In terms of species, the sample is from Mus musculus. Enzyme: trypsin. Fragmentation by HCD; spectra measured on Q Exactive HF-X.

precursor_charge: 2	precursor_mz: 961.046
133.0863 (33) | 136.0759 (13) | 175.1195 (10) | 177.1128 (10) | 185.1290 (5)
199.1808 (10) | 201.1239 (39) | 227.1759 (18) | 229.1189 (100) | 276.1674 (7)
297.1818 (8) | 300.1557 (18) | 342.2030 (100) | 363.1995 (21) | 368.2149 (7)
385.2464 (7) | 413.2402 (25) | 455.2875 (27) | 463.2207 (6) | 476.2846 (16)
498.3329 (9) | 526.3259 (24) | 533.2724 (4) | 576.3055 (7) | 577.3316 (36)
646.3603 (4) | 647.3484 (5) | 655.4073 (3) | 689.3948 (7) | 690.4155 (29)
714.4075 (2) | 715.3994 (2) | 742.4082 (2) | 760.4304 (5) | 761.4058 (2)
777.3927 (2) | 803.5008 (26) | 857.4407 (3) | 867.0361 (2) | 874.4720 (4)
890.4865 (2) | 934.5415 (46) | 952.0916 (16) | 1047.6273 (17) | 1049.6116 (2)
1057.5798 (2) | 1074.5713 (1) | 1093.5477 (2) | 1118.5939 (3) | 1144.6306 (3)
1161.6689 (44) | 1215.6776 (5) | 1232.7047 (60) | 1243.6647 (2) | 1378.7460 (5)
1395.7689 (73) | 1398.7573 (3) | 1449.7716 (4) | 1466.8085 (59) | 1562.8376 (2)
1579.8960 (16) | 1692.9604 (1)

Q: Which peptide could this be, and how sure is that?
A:
1) DLLLAYANLMLLTLSTR, probability 99%

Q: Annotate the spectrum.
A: [(175.1195, "y1"), (276.1674, "y2"), (363.1995, "y3"), (476.2846, "y4"), (577.3316, "y5"), (690.4155, "y6"), (803.5008, "y7"), (934.5415, "y8"), (1047.6273, "y9"), (1161.6689, "y10"), (1232.7047, "y11"), (1395.7689, "y12"), (1466.8085, "y13"), (1579.8960, "y14"), (229.1189, "b2"), (342.2030, "b3"), (455.2875, "b4"), (526.3259, "b5"), (689.3948, "b6"), (760.4304, "b7"), (874.4720, "b8"), (1118.5939, "b10"), (1215.6776, "y11-NH3"), (1378.7460, "y12-NH3"), (1449.7716, "y13-NH3"), (742.4082, "b7-H2O"), (857.4407, "b8-NH3"), (201.1239, "a2"), (498.3329, "a5"), (185.1290, "int(LA)"), (199.1808, "int(LL-CO)"), (227.1759, "int(LL)"), (136.0759, "Imm-Y")]